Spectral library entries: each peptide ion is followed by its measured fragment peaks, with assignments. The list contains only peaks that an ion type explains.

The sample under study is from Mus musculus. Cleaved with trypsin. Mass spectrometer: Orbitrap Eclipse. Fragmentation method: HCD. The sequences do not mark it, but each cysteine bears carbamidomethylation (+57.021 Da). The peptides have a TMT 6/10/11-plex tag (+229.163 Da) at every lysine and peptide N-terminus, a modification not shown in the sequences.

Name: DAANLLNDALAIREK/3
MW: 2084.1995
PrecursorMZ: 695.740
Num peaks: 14
230.170 999 whole tag
317.203 152 a1
345.197 489 b1
376.276 519 y1
487.271 138 b3
505.319 157 y2
515.335 285 y7 2+
601.315 392 b4
714.399 234 b5
827.483 127 b6
828.513 99 y5-NH3
1029.665 104 y7
1056.554 165 b8
1258.732 103 y9
ID confidence: 99%

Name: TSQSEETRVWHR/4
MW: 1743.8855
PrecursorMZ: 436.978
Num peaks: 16
110.071 734 imm H
158.092 71 y1-NH3
175.119 381 y1
230.170 999 whole tag
303.223 127 a1
312.178 106 y2
331.218 294 b1
390.254 109 a2
400.239 116 b2-H2O
418.249 243 b2
427.740 144 y6 2+
492.261 67 y7 2+
498.256 121 y3
546.307 67 b3
597.324 87 y4
600.298 73 y9 2+
ID confidence: 99%

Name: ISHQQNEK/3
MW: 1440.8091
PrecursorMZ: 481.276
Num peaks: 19
110.071 659 imm H
225.098 55 SH internal
230.170 999 whole tag
284.176 62 b3 2+
315.259 147 a1
343.254 296 b1
348.205 155 b4 2+
376.275 375 y1
402.291 74 a2
412.275 121 b2-H2O
430.286 611 b2
487.307 78 y2-H2O
505.318 157 y2
539.349 240 a3
549.334 74 b3-H2O
567.344 304 b3
619.360 213 y3
730.392 73 y4-NH3
747.418 72 y4
ID confidence: 99%

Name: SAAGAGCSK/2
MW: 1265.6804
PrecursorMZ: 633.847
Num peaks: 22
230.170 999 whole tag
289.207 121 a1
317.202 264 b1
360.244 128 a2
376.276 183 y1
388.239 221 b2
431.281 67 a3
459.276 197 b3
463.308 108 y2
516.298 192 b4
559.340 80 a5
587.335 111 b5
623.338 51 y3
644.356 79 b6
680.359 153 y4
751.397 83 y5
776.391 67 a7
804.387 68 b7
808.418 188 y6
879.455 109 y7
891.418 37 b8
950.492 84 y8
ID confidence: 99%

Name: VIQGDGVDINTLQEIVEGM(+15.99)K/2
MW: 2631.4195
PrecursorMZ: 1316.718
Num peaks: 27
216.098 29 NT internal
230.170 999 whole tag
242.150 35 IQ internal
258.108 37 QE internal
301.243 402 a1
329.238 544 b1
371.192 37 LQE internal
376.275 205 y1
414.328 53 a2
442.322 292 b2
459.312 75 y2-CH4SO
516.334 237 y3-CH4SO
542.386 51 a3
570.381 184 b3
580.332 45 y3
627.402 41 b4
645.376 144 y4-CH4SO
742.428 241 b5
744.444 122 y5-CH4SO
799.450 121 b6
857.529 47 y6-CH4SO
870.523 66 a7
898.518 67 b7
1013.544 282 b8
1126.628 55 b9
1240.670 37 b10
1241.672 50 b10 13C
ID confidence: 99%

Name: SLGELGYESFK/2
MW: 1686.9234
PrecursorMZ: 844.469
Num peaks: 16
120.081 114 imm F
136.076 96 imm Y
230.170 999 whole tag
289.207 105 a1
317.202 236 b1
376.275 244 y1
402.291 64 a2
430.285 93 b2
487.307 88 b3
523.343 51 y2
588.354 114 a4
610.375 110 y3
616.349 221 b4
729.433 55 b5
786.453 86 b6
959.500 40 y6
ID confidence: 99%